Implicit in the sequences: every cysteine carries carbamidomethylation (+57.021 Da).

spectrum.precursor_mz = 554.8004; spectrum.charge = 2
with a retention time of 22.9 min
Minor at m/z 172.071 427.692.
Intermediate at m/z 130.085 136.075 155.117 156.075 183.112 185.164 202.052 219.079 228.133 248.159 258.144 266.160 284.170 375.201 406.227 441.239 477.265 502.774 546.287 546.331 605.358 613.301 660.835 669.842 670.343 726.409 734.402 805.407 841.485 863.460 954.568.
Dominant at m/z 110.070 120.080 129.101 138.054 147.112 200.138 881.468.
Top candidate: NLFEKASATK [firm]
PTMs: none; Calculated monoisotopic mass: 1107.5924 Da; Error: -5.6 ppm; Matched intensity: 58%; Backbone bonds with an ion: 7 of 9; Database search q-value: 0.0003; Protein match: Small ribosomal subunit protein uS4 (rpsD, A5FN16); Order taken from the database: N1-L2, S7-A8
Peak identities: 200.138 [a2] | 129.101 [y1-18] | 881.468 [y8] | 147.112 [y1] | 120.080 [F immonium] | 130.085 [y1-17] | 734.402 [y7] | 605.358 [y6] | 441.239 [y8^2] | 228.133 [b2] | 477.265 [y5] | 546.287 [precursor-17^2] | 375.201 [b3] | 258.144 [int EK] | 248.159 [y2] | 406.227 [y4] | 863.460 [y8-18]

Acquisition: Taxonomy: Flavobacterium johnsoniae UW101. The sample: strain: UW101; material: soluble fraction; extract: SDS-PAGE gel bands, trypsin digest. Protease: trypsin. Acquired on Orbitrap Fusion Lumos.